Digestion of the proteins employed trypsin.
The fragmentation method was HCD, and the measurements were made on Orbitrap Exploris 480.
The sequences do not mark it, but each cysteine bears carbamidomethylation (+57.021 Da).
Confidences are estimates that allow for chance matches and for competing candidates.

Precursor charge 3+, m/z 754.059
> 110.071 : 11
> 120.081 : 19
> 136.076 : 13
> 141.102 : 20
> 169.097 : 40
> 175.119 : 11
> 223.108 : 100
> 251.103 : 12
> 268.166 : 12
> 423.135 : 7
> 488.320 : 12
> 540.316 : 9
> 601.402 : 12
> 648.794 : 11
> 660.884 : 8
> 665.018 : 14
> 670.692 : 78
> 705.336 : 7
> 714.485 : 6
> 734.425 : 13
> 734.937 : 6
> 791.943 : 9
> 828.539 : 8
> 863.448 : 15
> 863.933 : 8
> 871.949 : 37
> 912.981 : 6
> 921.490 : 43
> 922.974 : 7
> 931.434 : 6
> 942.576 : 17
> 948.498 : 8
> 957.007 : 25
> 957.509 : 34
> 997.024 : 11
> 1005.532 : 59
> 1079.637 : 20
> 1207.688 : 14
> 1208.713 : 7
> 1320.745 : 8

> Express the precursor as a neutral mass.
2259.155 Da, found by subtracting 1.00728 from the m/z and multiplying the difference by 3.

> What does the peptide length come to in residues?
19 residues long.

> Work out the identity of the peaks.
175.119: y1 +R; 488.320: y4 +SIL; 601.402: y5 +L; 714.485: y6 +L; 828.539: y7 +N; 942.576: y8 +N; 1079.637: y9 +H; 540.316: y9++; 1207.688: y10 +Q; 660.884: y11++ +L; 734.425: y12++ +F; 791.943: y13++ +D; 871.949: y14++ +C; 921.490: y15++ +V; 957.007: y16++ +A; 1005.532: y17++ +P; 670.692: y17+++; 251.103: b2 +SY; 863.448: y14-NH3++; 912.981: y15-NH3++; 948.498: y16-NH3++; 997.024: y17-NH3++; 223.108: a2; 141.102: int. PA-CO; 169.097: int. PA; 268.166: int. PAV; 423.135: int. CDF; 110.071: H immonium; 120.081: F immonium; 136.076: Y immonium; 957.509: y16++ isotope

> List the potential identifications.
{"SYPAVCDFLQHNNLLSILR": "99%"}